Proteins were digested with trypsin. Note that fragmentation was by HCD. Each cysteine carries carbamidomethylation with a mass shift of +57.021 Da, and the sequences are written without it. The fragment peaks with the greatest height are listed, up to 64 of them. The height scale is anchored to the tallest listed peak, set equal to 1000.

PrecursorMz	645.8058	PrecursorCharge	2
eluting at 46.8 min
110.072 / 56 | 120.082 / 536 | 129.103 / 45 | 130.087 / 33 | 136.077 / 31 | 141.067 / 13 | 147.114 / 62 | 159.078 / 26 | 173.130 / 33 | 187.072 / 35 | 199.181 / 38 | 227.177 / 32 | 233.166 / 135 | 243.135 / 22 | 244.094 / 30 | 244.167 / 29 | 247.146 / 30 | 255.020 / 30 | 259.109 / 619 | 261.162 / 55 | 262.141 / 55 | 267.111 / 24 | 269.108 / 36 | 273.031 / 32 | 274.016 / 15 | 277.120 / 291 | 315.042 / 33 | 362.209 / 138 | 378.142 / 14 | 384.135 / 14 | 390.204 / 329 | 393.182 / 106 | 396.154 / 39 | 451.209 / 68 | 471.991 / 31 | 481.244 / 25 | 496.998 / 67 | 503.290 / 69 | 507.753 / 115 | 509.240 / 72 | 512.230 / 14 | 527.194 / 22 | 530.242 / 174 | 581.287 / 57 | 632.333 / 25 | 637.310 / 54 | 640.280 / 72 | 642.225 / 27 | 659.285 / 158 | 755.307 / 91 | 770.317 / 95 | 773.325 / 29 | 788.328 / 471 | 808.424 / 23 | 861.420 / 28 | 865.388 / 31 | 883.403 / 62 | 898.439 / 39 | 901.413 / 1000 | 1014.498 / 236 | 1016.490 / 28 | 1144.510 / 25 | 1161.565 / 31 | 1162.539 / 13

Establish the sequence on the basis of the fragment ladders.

With m/z 645.8058 and charge 2+, the precursor has a neutral mass of 1289.597 Da.

y series, C-terminal residue first, counted from water plus a proton (19.018):
y1 147.114: +128.096 = K
y2 262.141: +115.027 = D
y3 393.182: +131.041 = M
y4 530.242: +137.060 = H
y5 659.285: +129.043 = E
y6 788.328: +129.043 = E
y7 901.413: +113.085 = L/I
y8 1014.498: +113.085 = L/I
y9 1161.565: +147.067 = F
Remainder from the last y ion to MH+: 129.04 = tentatively E

From a start of one proton (1.007), the b ions read from the N-terminal end:
b2 277.120: +276.113 = a gap, perhaps E + F
b3 390.204: +113.084 = L/I
b4 503.290: +113.086 = L/I
b5 632.333: +129.043 = E
b7 898.439: +266.106 = a gap, perhaps E + H
b9 1144.510: +246.071 = a gap, perhaps D + M
Spacing between the final b ion and MH+ minus water: 128.08 = K

These singly charged ions give only part of the sequence: {129.04}FLLEEHMDK. L stands for leucine or isoleucine, which have the same mass.

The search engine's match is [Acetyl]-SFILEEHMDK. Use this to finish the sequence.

[Acetyl]-S accounts for the 129.04 gap (calc. 129.043).
Calculated mass 1289.596 Da; observed 1289.597 Da.

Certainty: 99%
Ion assignments:
ion	m/z
imm. H	110.072
imm. F	120.082
y1-H2O	129.103
y1-NH3	130.087
y1	147.114
int(IL-CO)	199.181
int(IL)	227.177
int(FI-CO)	233.166
int(LE)	243.135
b2-H2O	259.109
int(FI)	261.162
y2	262.141
int(EH)	267.111
int(HM)	269.108
b2	277.120
a3	362.209
int(EEH-H2O)	378.142
int(HMD)	384.135
b3	390.204
y3	393.182
int(EEH)	396.154
y7^2	451.209
b4	503.290
y8^2	507.753
int(LEEH)	509.240
y4-H2O	512.230
int(EEHM)	527.194
y4	530.242
y9^2	581.287
b5	632.333
y5	659.285
y6-H2O	770.317
y6	788.328
y7-H2O	883.403
b7	898.439
y7	901.413
y8	1014.498
b9	1144.510
y9	1161.565